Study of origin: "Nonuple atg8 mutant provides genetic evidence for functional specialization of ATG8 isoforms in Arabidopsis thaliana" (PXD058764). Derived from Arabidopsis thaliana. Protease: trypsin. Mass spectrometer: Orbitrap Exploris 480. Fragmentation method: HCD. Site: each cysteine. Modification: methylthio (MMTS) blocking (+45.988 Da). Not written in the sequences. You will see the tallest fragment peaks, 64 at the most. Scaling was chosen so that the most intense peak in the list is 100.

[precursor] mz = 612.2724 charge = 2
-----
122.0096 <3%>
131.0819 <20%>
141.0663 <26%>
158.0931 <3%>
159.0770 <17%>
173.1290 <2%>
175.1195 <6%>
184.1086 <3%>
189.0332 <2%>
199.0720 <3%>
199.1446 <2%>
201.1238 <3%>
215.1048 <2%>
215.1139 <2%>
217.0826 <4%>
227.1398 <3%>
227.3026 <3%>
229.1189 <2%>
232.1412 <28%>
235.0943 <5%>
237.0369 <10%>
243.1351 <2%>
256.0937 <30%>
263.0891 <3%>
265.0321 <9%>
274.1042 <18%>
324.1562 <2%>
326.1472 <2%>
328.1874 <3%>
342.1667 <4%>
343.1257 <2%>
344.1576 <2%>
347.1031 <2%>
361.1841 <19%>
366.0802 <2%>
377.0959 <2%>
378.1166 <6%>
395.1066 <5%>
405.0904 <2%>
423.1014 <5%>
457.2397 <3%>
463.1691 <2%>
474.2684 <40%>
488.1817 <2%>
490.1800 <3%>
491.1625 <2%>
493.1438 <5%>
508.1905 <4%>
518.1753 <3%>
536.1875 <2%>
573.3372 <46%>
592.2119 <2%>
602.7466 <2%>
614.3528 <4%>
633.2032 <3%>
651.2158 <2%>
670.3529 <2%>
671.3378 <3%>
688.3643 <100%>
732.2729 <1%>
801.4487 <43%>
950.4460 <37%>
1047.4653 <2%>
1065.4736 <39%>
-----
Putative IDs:
  GTDCLDVLEGR, 99%
From protein: Phragmoplastin DRP1C (DRP1C, Q8LF21); Position in protein: 220-230; Order not fixed by the main ion series: G1-T2
Peak identities:
131.0819 a2
141.0663 b2-H2O
158.0931 y1-NH3
159.0770 b2
175.1195 y1
199.0720 internal-TD-H2O
201.1238 internal-LD-CO
215.1048 internal-DV
215.1139 y2-NH3
217.0826 internal-TD
229.1189 internal-LD
232.1412 y2
235.0943 internal-CL-CO
237.0369 internal-DC-CO
243.1351 internal-LE
256.0937 b3-H2O
263.0891 internal-CL
265.0321 internal-DC
274.1042 b3
328.1874 internal-LDV
344.1576 y3-NH3
361.1841 y3
366.0802 internal-TDC
378.1166 internal-DCL
395.1066 a4
405.0904 b4-H2O
423.1014 b4
457.2397 y4-NH3
474.2684 y4
493.1438 internal-DCLD
508.1905 a5
518.1753 b5-H2O
536.1875 b5
573.3372 y5
633.2032 b6-H2O
651.2158 b6
670.3529 y6-H2O
671.3378 y6-NH3
688.3643 y6
732.2729 b7-H2O
801.4487 y7
950.4460 y8
1047.4653 y9-H2O
1065.4736 y9